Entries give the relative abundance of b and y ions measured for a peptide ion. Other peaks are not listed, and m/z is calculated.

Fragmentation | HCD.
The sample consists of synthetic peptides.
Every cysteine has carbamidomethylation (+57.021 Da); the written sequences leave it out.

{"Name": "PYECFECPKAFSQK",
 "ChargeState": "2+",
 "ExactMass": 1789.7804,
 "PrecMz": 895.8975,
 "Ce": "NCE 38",
 "peaks": [[147.1128, 30, "y1"], [261.1234, 100, "b2"], [275.1714, 8, "y2"], [362.2034, 33, "y3"], [390.1660, 64, "b3"], [550.1966, 27, "b4"], [580.3090, 38, "y5"], [606.2466, 4, "b9^2+"], [621.3028, 3, "y10^2+"], [697.2650, 9, "b5"], [708.4039, 8, "y6"], [805.4567, 72, "y7"], [826.3076, 13, "b6"], [847.3711, 3, "y13^2+"], [965.4873, 25, "y8"], [986.3383, 10, "b7"], [1094.5299, 16, "y9"], [1241.5983, 11, "y10"], [1282.5231, 3, "b10"], [1401.6290, 15, "y11"], [1530.6715, 8, "y12"]]}

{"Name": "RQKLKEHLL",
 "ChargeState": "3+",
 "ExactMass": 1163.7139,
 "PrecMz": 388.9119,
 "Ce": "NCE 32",
 "peaks": [[132.1019, 16, "y1"], [263.6766, 6, "b4^2+"], [285.1670, 11, "b2"], [413.2619, 17, "b3"], [460.7749, 100, "b7^2+"], [517.3169, 10, "b8^2+"], [654.4410, 9, "b5"], [783.4835, 8, "b6"]]}

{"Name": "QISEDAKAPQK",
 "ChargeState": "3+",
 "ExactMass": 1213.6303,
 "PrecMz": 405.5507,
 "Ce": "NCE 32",
 "peaks": [[147.1128, 40, "y1"], [186.6157, 2, "y3^2+"], [242.1499, 4, "b2"], [275.1714, 11, "y2"], [286.1818, 19, "y5^2+"], [321.7003, 50, "y6^2+"], [372.2242, 100, "y3"], [379.2138, 29, "y7^2+"], [443.2613, 94, "y4"], [443.7351, 11, "y8^2+"], [487.2511, 70, "y9^2+"], [534.7697, 2, "b10^2+"], [571.3562, 21, "y5"], [642.3933, 21, "y6"], [757.4203, 43, "y7"], [886.4629, 4, "y8"], [973.4949, 2, "y9"]]}

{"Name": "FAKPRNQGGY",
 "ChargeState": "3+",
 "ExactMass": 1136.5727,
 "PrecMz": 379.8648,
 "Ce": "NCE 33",
 "peaks": [[182.0812, 100, "y1"], [219.1128, 24, "b2"], [239.1026, 21, "y2"], [300.6844, 3, "b5^2+"], [357.7059, 5, "b6^2+"], [396.1934, 3, "y7^2+"], [421.7352, 6, "b7^2+"], [450.2459, 8, "b8^2+"], [460.2408, 4, "y8^2+"], [478.7567, 13, "b9^2+"], [791.3795, 50, "y7"]]}

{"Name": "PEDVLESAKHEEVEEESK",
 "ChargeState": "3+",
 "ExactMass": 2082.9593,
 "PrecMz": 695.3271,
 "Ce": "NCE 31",
 "peaks": [[147.1128, 32, "y1"], [227.1026, 60, "b2"], [234.1448, 52, "y2"], [342.1296, 69, "b3"], [363.1874, 14, "y3"], [441.1980, 22, "b4"], [492.2300, 25, "y4"], [558.2462, 32, "y9^2+"], [701.3282, 33, "y12^2+"], [720.3410, 14, "y6"], [765.8495, 42, "y13^2+"], [770.3567, 26, "b7"], [822.3916, 60, "y14^2+"], [841.3938, 20, "b8"], [849.3836, 16, "y7"], [871.9258, 30, "y15^2+"], [929.4393, 100, "y16^2+"], [978.4262, 21, "y8"], [993.9606, 59, "y17^2+"], [1115.4851, 36, "y9"]]}

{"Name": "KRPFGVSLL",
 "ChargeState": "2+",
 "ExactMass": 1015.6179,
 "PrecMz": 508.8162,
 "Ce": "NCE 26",
 "peaks": [[132.1019, 20, "y1"], [245.1860, 28, "y2"], [285.2033, 11, "b2"], [293.6766, 1, "b5^2+"], [332.2180, 6, "y3"], [343.2108, 7, "b6^2+"], [386.7269, 32, "b7^2+"], [431.2864, 1, "y4"], [443.2689, 100, "b8^2+"], [488.3079, 1, "y5"], [529.3245, 5, "b4"], [586.3460, 4, "b5"], [635.3763, 1, "y6"], [685.4144, 38, "b6"], [732.4291, 10, "y7"], [772.4464, 36, "b7"], [885.5305, 27, "b8"], [888.5302, 4, "y8"]]}

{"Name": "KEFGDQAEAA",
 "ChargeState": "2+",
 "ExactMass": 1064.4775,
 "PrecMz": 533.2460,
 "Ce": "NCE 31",
 "peaks": [[161.0921, 88, "y2"], [353.1638, 16, "b6^2+"], [388.6823, 10, "b7^2+"], [405.2133, 11, "b3"], [453.2036, 6, "b8^2+"], [577.2617, 25, "b5"], [705.3203, 69, "b6"], [776.3574, 88, "b7"], [905.4000, 100, "b8"], [976.4371, 16, "b9"]]}

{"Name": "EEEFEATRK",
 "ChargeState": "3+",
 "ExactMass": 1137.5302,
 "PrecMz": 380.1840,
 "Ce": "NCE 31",
 "peaks": [[147.1128, 10, "y1"], [202.6344, 4, "y3^2+"], [238.1530, 20, "y4^2+"], [302.6743, 10, "y5^2+"], [303.2139, 10, "y2"], [376.2085, 27, "y6^2+"], [404.2616, 44, "y3"], [440.7298, 4, "y7^2+"], [475.2987, 100, "y4"], [505.2511, 1, "y8^2+"], [604.3413, 58, "y5"], [751.4097, 9, "y6"]]}

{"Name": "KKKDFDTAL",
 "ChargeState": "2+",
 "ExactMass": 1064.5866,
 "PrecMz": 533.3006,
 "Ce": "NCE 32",
 "peaks": [[132.1019, 46, "y1"], [203.1390, 46, "y2"], [304.1867, 9, "y3"], [381.7109, 9, "b6^2+"], [432.2347, 34, "b7^2+"], [467.7533, 100, "b8^2+"], [647.3875, 15, "b5"], [762.4145, 35, "b6"], [809.4039, 20, "y7"], [863.4622, 27, "b7"], [934.4993, 34, "b8"], [937.4989, 15, "y8"]]}

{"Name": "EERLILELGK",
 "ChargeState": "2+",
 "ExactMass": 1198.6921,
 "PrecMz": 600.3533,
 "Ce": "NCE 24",
 "peaks": [[147.1128, 21, "y1"], [204.1343, 45, "y2"], [317.2183, 61, "y3"], [442.2478, 3, "b7^2+"], [446.2609, 12, "y4"], [471.3108, 20, "y8^2+"], [527.3006, 3, "b9^2+"], [535.8320, 100, "y9^2+"], [559.3450, 13, "y5"], [641.3617, 13, "b5"], [672.4291, 3, "y6"], [754.4457, 16, "b6"], [785.5131, 3, "y7"], [883.4883, 81, "b7"], [996.5724, 60, "b8"], [1053.5939, 36, "b9"]]}

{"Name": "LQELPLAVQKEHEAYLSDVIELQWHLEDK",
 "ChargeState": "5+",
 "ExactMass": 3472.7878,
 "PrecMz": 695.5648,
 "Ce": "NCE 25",
 "peaks": [[147.1128, 12, "y1"], [242.1499, 100, "b2"], [262.1397, 30, "y2"], [371.1925, 44, "b3"], [391.1823, 11, "y3"], [414.2060, 7, "y6^2+"], [437.5628, 3, "y10^3+"], [478.2352, 4, "y7^2+"], [484.2766, 20, "b4"], [504.2664, 21, "y4"], [505.9437, 6, "b13^3+"], [529.6227, 5, "b14^3+"], [534.7773, 14, "y8^2+"], [575.6333, 3, "y14^3+"], [581.3293, 9, "b5"], [583.9772, 8, "b15^3+"], [599.2986, 26, "y9^2+"], [621.6719, 2, "b16^3+"], [641.3253, 29, "y5"], [655.8406, 40, "y10^2+"], [705.3748, 21, "y11^2+"], [722.0477, 2, "b19^3+"], [742.3673, 5, "y18^3+"], [762.8883, 18, "y12^2+"], [765.4505, 14, "b7"], [793.9305, 11, "b14^2+"], [806.4043, 62, "y13^2+"], [827.4046, 40, "y6"], [862.9464, 23, "y14^2+"], [870.7660, 9, "y21^3+"], [875.4622, 12, "b15^2+"], [903.7888, 8, "y22^3+"], [927.4678, 17, "y23^3+"], [932.0042, 4, "b16^2+"], [944.4780, 11, "y15^2+"], [955.4632, 27, "y7"], [965.1625, 6, "y24^3+"], [979.9965, 9, "y16^2+"], [997.5134, 37, "y25^3+"], [1033.0337, 13, "b18^2+"], [1044.5178, 5, "y17^2+"], [1068.5472, 19, "y8"], [1082.5679, 11, "b19^2+"], [1197.5898, 23, "y9"], [1310.6740, 11, "y10"]]}

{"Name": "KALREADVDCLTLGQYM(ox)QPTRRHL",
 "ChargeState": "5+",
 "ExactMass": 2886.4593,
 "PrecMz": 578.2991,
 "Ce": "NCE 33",
 "peaks": [[132.1019, 3, "y1"], [200.1394, 1, "b2"], [269.1608, 6, "y2"], [313.2234, 1, "b3"], [333.5137, 1, "b9^3+"], [335.2057, 1, "b6^2+"], [386.8572, 2, "b10^3+"], [390.2354, 3, "y6^2+"], [392.7192, 10, "b7^2+"], [406.5451, 2, "y9^3+"], [425.2619, 2, "y3"], [442.2534, 12, "b8^2+"], [449.2313, 1, "y10^3+"], [454.2647, 3, "y7^2+"], [458.2345, 18, "b12^3+"], [468.2385, 1, "y11^3+"], [469.3245, 1, "b4"], [499.7669, 48, "b9^2+"], [505.9331, 3, "y12^3+"], [514.9363, 1, "b14^3+"], [527.7823, 9, "y8^2+"], [577.3104, 13, "y14^3+"], [579.7822, 72, "b10^2+"], [598.3671, 1, "b5"], [609.3140, 26, "y9^2+"], [630.6539, 1, "y15^3+"], [636.3243, 24, "b11^2+"], [673.3433, 17, "y10^2+"], [686.8481, 14, "b12^2+"], [701.8541, 100, "y11^2+"], [743.3901, 2, "b13^2+"], [758.3961, 40, "y12^2+"], [784.4312, 5, "b7"], [808.9199, 21, "y13^2+"], [865.4620, 2, "y14^2+"], [883.4996, 2, "b8"], [998.5266, 6, "b9"], [1158.5571, 1, "b10"]]}

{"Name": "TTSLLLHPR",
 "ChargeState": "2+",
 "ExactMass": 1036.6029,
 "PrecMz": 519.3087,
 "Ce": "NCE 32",
 "peaks": [[203.1026, 31, "b2"], [261.6610, 3, "y4^2+"], [272.1717, 50, "y2"], [290.1347, 10, "b3"], [318.2030, 8, "y5^2+"], [374.7451, 8, "y6^2+"], [403.2187, 8, "b4"], [409.2306, 53, "y3"], [418.2610, 20, "y7^2+"], [468.7849, 10, "y8^2+"], [516.3028, 6, "b5"], [522.3147, 82, "y4"], [629.3868, 1, "b6"], [635.3987, 76, "y5"], [748.4828, 31, "y6"], [766.4457, 2, "b7"], [835.5148, 100, "y7"], [936.5625, 4, "y8"]]}

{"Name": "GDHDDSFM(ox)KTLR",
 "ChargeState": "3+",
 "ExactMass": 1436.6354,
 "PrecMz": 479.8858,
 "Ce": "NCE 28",
 "peaks": [[173.0557, 12, "b2"], [175.1190, 26, "y1"], [259.1765, 15, "y4^2+"], [288.2030, 17, "y2"], [310.1146, 21, "b3"], [332.6942, 37, "y5^2+"], [387.6381, 6, "b7^2+"], [389.2507, 100, "y3"], [406.2284, 14, "y6^2+"], [425.1415, 10, "b4"], [449.7444, 86, "y7^2+"], [507.2579, 19, "y8^2+"], [517.3456, 84, "y4"], [540.1685, 45, "b5"], [564.7713, 74, "y9^2+"], [627.2005, 29, "b6"], [633.3008, 39, "y10^2+"], [664.3810, 22, "y5"], [774.2689, 36, "b7"], [921.3043, 11, "b8"]]}